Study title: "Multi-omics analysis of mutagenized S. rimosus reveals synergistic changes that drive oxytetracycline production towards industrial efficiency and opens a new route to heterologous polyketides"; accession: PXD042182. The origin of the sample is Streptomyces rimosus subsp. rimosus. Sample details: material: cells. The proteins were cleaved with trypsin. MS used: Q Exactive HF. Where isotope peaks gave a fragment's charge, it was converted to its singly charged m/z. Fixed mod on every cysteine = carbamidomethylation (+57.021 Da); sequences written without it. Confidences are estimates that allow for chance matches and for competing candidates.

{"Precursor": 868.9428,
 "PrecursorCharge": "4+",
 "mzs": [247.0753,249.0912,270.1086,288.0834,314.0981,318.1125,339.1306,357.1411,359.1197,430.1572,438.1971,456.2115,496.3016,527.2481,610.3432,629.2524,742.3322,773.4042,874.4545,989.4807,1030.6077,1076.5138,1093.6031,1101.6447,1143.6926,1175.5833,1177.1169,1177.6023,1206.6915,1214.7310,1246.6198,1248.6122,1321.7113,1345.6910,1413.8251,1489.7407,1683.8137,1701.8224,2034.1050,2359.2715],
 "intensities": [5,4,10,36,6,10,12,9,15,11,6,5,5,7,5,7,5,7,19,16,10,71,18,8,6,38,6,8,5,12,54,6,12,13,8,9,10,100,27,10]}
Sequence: DGDAAQALLQHPLGVTALPDGSVAVSDTYNHALR
Chance of being right: 99%
Chemical formula: C150H238N44O51; Calculated mass: 3471.7383 Da; Precursor mass error: +1.1 ppm; Cleavages seen: 17 of 33; Protein match: Thiol-disulfide oxidoreductase YkuV (ykuV, A0ABY3Z2H3); Protein positions: 392-425; Order taken from the database: D1-D3, Q6-A7, L9-H11, P12-L18, P19-D20, G21-S22, H31-R34
What each peak is:
- 496.3016: y4
- 610.3432: y5
- 773.4042: y6
- 874.4545: y7
- 989.4807: y8
- 1076.5138: y9
- 1175.5833: y10
- 1246.6198: y11
- 1345.6910: y12
- 1489.7407: y14
- 1701.8224: y16
- 1177.1169: y23(2+)
- 288.0834: b3
- 359.1197: b4
- 430.1572: b5
- 629.2524: b7
- 742.3322: b8
- 1683.8137: y16-H2O
- 270.1086: internal-PDG
- 357.1411: internal-PDGS
- 456.2115: internal-PDGSV
- 527.2481: internal-PDGSVA